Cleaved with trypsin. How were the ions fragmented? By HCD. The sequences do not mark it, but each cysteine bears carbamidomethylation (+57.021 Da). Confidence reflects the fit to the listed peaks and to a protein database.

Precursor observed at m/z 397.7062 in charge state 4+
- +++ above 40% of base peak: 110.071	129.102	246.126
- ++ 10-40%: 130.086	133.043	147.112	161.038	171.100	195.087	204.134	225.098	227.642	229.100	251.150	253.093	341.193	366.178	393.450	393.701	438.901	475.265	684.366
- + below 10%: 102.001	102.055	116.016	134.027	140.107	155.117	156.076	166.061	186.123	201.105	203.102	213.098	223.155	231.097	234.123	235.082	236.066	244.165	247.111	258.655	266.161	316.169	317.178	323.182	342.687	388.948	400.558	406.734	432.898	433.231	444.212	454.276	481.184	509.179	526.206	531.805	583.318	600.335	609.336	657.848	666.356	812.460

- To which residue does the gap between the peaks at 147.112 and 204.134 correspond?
  With a residue mass of 57.021, glycine (G) matches the gap of 57.022.

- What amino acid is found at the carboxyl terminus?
  Lysine, K.

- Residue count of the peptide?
  13 amino acid residues.

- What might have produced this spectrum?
  CIN(deam)HLHKTELHGK [99%]

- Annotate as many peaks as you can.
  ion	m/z
imm. E	102.055
imm. H	110.071
y1-H2O	129.102
y1-NH3	130.086
a1	133.043
y1	147.112
y3^2	171.100
y2-H2O	186.123
HG internal	195.087
TE-CO internal	203.102
y2	204.134
HL-CO internal	223.155
N(deam)H-CO internal	225.098
y4^2	227.642
TE internal	231.097
a2	246.126
HL internal	251.150
N(deam)H internal	253.093
HK internal	266.161
y8^3	317.178
y3-H2O	323.182
y3	341.193
y6^2	342.687
IN(deam)H internal	366.178
p-NH3^4	393.450
p-NH3^4 isotope	393.701
y10^3	400.558
y7^2	406.734
y11^3	438.901
b7-NH3^2	444.212
y4	454.276
y8^2	475.265
b4-NH3	509.179
b4	526.206
y9^2	531.805
y5	583.318
y10^2	600.335
y11^2	657.848
y6-H2O	666.356
y6	684.366
y7	812.460

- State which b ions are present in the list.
  b4.

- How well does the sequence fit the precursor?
  We calculate m/z 397.7070, so the error is -1.9 ppm.